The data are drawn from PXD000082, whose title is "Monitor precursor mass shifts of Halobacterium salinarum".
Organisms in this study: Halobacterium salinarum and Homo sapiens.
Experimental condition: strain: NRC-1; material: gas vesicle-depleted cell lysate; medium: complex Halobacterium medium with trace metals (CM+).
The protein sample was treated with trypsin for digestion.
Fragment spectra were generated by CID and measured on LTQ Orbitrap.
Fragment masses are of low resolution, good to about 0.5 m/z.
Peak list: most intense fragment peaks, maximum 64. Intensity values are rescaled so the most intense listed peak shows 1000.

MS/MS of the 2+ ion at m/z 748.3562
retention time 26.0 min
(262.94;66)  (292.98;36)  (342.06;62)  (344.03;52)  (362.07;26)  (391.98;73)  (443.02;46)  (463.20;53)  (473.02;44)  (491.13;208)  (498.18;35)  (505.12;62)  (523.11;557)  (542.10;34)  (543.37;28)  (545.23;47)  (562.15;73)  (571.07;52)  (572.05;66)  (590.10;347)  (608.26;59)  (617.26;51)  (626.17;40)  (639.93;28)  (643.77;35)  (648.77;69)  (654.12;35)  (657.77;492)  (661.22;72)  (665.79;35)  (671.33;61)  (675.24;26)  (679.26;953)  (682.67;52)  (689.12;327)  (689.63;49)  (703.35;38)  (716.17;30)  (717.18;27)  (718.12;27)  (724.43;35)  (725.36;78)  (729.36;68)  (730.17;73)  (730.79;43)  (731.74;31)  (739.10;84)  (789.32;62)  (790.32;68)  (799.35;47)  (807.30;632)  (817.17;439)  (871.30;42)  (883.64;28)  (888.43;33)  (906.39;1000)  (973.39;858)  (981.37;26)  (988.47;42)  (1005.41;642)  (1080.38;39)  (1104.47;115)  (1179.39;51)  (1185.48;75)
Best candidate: FDEVVVQRPDEY - near certain
Formula: C67H98N16O23
Calculated mass: 1494.6991 Da
Precursor mass error: -0.8 ppm
Backbone bonds with an ion: 9 of 11
Protein match: Tyrosine--tRNA ligase (tyrS, Q9HN62)
Protein's organism: Halobacterium salinarum
Observed mass: 1494.698 Da
Specificity: one end was not made by the enzyme
Peak assignments: y4 at 523.11 | y5 +R at 679.26 | y6 +Q at 807.30 | y7 +V at 906.39 | y8 +V at 1005.41 | y9 +V at 1104.47 | y10^2 +E at 617.26 | b2 +FD at 262.94 | b3 +E at 391.98 | b4 +V at 491.13 | b5 +V at 590.10 | b6 +V at 689.12 | b7 +Q at 817.17 | b8 +R at 973.39 | b10 +PD at 1185.48 | b11^2 +E at 657.77 | y2-18 at 292.98 | y4-18 at 505.12 | y6-17 at 790.32 | y8-17 at 988.47 | b4-18 at 473.02 | b6-18 at 671.33 | b7-18 at 799.35 | a4 at 463.20 | a5 at 562.15 | prec-18^2 at 739.10